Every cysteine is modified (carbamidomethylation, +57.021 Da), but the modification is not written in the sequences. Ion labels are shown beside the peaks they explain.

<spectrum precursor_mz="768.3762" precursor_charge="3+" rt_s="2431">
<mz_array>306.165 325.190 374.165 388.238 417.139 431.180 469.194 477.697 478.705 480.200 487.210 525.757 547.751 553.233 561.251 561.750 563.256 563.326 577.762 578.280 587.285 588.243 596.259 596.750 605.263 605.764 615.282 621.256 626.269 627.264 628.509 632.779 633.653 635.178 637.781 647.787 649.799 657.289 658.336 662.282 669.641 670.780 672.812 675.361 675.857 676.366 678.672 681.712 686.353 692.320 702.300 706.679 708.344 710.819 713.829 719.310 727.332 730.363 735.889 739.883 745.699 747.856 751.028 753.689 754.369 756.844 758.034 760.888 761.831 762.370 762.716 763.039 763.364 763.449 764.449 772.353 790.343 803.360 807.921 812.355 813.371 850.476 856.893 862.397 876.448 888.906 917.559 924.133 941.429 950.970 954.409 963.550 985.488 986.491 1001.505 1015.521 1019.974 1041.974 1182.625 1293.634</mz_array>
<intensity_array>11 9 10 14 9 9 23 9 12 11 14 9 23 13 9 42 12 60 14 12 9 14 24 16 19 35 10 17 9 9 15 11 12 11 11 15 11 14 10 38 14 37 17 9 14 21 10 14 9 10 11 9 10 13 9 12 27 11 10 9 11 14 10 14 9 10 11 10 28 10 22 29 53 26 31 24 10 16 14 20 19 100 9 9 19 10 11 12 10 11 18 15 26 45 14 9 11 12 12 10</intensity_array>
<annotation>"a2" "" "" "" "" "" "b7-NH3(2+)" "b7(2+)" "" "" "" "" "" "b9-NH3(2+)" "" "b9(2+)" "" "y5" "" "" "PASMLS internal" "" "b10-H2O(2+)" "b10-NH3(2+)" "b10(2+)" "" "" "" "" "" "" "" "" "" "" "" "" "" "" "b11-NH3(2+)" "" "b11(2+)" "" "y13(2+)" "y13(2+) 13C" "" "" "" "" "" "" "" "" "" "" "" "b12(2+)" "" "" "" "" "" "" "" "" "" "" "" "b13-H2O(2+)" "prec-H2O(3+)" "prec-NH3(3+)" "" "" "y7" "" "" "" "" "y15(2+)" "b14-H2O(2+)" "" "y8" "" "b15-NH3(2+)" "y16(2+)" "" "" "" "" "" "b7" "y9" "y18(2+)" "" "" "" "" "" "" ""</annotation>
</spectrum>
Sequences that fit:
- WFSMHQHPASMLSTVVAFAR	99%
PTMs: none; Elemental formula: C105H155N29O26S2; Precursor error: -3.1 ppm; Share of listed intensity explained: 39%; Bond coverage: 10 of 19; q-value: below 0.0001

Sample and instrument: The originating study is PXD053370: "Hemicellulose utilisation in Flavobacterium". Material from Flavobacterium sp. F52 was analysed. Recorded for this sample: strain: DSM2064 (UW101); material: whole cells; medium: minimal A medium with glucose. The digestion used trypsin. What were the spectra measured on? Orbitrap Fusion.